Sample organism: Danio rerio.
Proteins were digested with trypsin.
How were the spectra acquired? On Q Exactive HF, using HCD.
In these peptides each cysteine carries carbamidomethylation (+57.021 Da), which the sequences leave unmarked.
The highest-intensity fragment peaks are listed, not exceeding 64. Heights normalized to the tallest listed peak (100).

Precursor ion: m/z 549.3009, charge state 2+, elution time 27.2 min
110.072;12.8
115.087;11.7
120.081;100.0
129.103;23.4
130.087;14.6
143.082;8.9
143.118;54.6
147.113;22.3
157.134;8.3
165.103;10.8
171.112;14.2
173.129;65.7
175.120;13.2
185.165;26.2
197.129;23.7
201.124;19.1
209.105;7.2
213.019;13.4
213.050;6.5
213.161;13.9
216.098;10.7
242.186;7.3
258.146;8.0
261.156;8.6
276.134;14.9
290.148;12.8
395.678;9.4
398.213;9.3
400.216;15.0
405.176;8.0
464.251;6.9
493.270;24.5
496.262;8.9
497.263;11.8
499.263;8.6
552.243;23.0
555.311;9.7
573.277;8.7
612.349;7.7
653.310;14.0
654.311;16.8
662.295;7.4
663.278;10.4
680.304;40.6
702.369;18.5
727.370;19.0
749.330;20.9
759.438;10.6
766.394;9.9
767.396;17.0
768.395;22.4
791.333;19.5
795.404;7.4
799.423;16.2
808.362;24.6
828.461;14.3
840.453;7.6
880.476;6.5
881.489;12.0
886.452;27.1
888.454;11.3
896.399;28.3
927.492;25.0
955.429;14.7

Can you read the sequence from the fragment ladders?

The precursor, m/z 549.3009 with charge state 2+, has neutral mass 1096.587 Da.

y ladder, starting at 19.018 for water plus a proton, read from the C-terminus:
y1 147.113: +128.095 = K
y2 261.156: +114.043 = N
y3 398.213: +137.057 = H
y4 499.263: +101.050 = T
y5 612.349: +113.086 = L/I
y6 727.370: +115.021 = D
y7 840.453: +113.083 = L/I
y8 927.492: +87.039 = S
Subtract the last y ion from the whole peptide (MH+): 170.10 = a gap that fits A + V, or G + L/I (order open)

b series, read from the N-terminus, starting from a proton (1.007):
b2 171.112: +170.105 = a gap that fits A + V, or G + L/I (order open)
b3 258.146: +87.034 = S

These singly charged ions give only part of the sequence: {170.105}SLDLTHNK. I and L are not distinguished.

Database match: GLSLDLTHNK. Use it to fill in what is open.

- GL: calculated 170.106, observed 170.105
Whole peptide: calculated 1096.588 Da, measured 1096.587.

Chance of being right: 0.99
Annotated peaks:
* 110.072 = immonium H
* 129.103 = y1-H2O
* 130.087 = y1-NH3
* 143.118 = a2
* 147.113 = y1
* 171.112 = b2
* 258.146 = b3
* 261.156 = y2
* 398.213 = y3
* 464.251 = y8++
* 499.263 = y4
* 612.349 = y5
* 727.370 = y6
* 840.453 = y7
* 927.492 = y8